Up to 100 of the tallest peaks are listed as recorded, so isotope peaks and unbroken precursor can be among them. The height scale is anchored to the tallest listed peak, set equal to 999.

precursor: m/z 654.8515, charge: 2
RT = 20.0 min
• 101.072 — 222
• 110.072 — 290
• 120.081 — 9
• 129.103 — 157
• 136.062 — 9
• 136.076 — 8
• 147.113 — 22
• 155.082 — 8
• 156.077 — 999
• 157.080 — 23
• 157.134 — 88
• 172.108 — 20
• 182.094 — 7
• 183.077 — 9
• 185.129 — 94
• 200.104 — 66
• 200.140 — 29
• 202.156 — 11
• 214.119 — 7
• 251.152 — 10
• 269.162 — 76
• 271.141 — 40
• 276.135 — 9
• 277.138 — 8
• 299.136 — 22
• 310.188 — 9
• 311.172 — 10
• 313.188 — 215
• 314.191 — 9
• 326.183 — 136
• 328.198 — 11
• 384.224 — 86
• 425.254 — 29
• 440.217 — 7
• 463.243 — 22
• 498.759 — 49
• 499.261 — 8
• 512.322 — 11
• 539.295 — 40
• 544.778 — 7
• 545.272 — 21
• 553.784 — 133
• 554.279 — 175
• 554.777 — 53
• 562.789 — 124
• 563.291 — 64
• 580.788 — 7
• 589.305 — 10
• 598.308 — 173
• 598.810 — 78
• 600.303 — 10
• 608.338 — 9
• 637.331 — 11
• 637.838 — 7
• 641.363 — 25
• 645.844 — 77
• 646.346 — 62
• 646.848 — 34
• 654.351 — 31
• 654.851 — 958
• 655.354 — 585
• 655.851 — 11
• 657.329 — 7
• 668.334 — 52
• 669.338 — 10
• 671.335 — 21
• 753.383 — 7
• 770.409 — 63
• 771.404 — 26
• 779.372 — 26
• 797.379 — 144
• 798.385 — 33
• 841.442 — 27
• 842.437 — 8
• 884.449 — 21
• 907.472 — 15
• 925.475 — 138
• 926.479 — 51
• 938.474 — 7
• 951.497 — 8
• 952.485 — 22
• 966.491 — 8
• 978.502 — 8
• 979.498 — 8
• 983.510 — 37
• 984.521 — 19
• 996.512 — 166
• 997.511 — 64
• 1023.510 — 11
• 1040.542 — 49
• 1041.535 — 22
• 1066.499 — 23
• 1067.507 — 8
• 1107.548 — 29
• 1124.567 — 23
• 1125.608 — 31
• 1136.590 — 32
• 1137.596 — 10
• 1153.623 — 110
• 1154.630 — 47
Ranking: {"LAQAKEENVGLH": "99%"}
Calculated mass: 1307.6834 Da; Precursor error: +3.9 ppm; Explained intensity: 91%; Backbone bonds with an ion: 11 of 11; From protein: Tropomyosin alpha-4 chain (TPM4, P67936); Protein positions: 224-235; Organism: Homo sapiens; Observed mass: 1307.688 Da; Order not shown by the fragments: none
Matched peaks: 156.077 [y1], 654.851 [p²⁺], 655.354 [p²⁺ isotope], 110.072 [imm(H)], 101.072 [imm(Q)], 313.188 [b3], 554.279 [y10-NH3²⁺], 598.308 [y11²⁺], 996.512 [y9], 797.379 [y7], 925.475 [y8], 326.183 [y3], 553.784 [y10-H2O²⁺], 562.789 [y10²⁺], 1153.623 [b11], 185.129 [b2], 157.134 [a2], 384.224 [b4], 598.810 [y11²⁺ isotope], 645.844 [p-H2O²⁺], 269.162 [y2], 200.104 [internal-AQ], 563.291 [y10²⁺ isotope], 997.511 [y9 isotope], 770.409 [b7], 646.346 [p-H2O²⁺ isotope], 554.777 [y10-NH3²⁺ isotope], 668.334 [y6], 926.479 [y8 isotope], 1040.542 [b10], 498.759 [y9²⁺], 1154.630 [b11 isotope], 271.141 [internal-AQA], 539.295 [y5], 983.510 [b9], 646.848 [p-H2O²⁺ 2nd isotope], 798.385 [y7 isotope], 1136.590 [b11-NH3], 200.140 [internal-AK], 1107.548 [y10-NH3], 425.254 [y4], 779.372 [y7-H2O], 641.363 [b6], 157.080 [y1 isotope], 1124.567 [y10], 463.243 [y8²⁺], 884.449 [b8], 172.108 [internal-AQ-CO], 984.521 [b9 isotope], 907.472 [y8-H2O], 512.322 [b5], 328.198 [internal-QAK], 655.851 [p²⁺ 2nd isotope], 1023.510 [b10-NH3], 1137.596 [b11-NH3 isotope], 669.338 [y6 isotope], 589.305 [y11-H2O²⁺], 251.152 [y2-H2O], 314.191 [b3 isotope], 978.502 [y9-H2O], 979.498 [y9-H2O isotope], 499.261 [y9²⁺ isotope], 966.491 [b9-NH3], 214.119 [internal-NV], 753.383 [b7-NH3]

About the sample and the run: The sample is from Homo sapiens. Experimental condition: strain: HUVEC; material: endothelial cell lysate immunoprecipitate; treatment: untreated; time: 0 min; extract: control IP (mouse IgG); method: nanoLC-MS/MS Q Exactive, label-free DDA. MS/MS fragmentation: HCD.